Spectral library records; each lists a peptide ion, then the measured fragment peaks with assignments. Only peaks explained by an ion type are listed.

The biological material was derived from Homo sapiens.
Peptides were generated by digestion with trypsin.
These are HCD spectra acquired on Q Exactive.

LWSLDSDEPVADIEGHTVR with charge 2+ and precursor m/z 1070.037
159.0937 ... 4% "imm(W)"
173.1303 ... 5% "int. SL-CO"
175.1220 ... 13% "y1"
201.1248 ... 4% "int. SL"
272.1765 ... 12% "a2"
300.1723 ... 21% "b2"
369.1991 ... 13% "b3-H2O"
375.2380 ... 6% "y3"
387.2063 ... 15% "b3"
502.2321 ... 6% "int. WSLD"
569.3203 ... 20% "y5"
597.3143 ... 6% "y11++"
615.3072 ... 6% "b5"
653.3310 ... 4% "y12-NH3++"
698.3647 ... 13% "y6"
811.4474 ... 19% "y7"
817.3755 ... 6% "b7"
911.4542 ... 8% "y17-H2O++"
920.4404 ... 11% "y17++"
926.4706 ... 16% "y8"
946.4257 ... 6% "b8"
997.5117 ... 25% "y9"
1013.4858 ... 6% "y18++"
1061.0112 ... 12% "parent-H2O++"
1096.5985 ... 6% "y10"
1193.6461 ... 100% "y11"
1195.5880 ... 14% "b11-H2O"
1304.6593 ... 13% "y12-H2O"
1305.6427 ... 6% "y12-NH3"
1322.6810 ... 22% "y12"
1524.7034 ... 22% "y14"
1639.7264 ... 23% "y15"
1752.8182 ... 6% "y16"
P(correct): 99%

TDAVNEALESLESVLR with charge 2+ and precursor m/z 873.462
175.1213 ... 32% "y1"
217.0854 ... 50% "b2"
288.1226 ... 100% "b3"
359.1937 ... 20% "a4"
387.1915 ... 14% "b4"
474.3170 ... 24% "y4"
484.2134 ... 14% "b5-NH3"
603.3357 ... 17% "y5"
716.4193 ... 16% "y6"
803.4651 ... 54% "y7"
932.5182 ... 75% "y8"
1045.5886 ... 60% "y9"
1116.6340 ... 67% "y10"
1245.6851 ... 34% "y11"
1359.7344 ... 80% "y12"
P(correct): 99%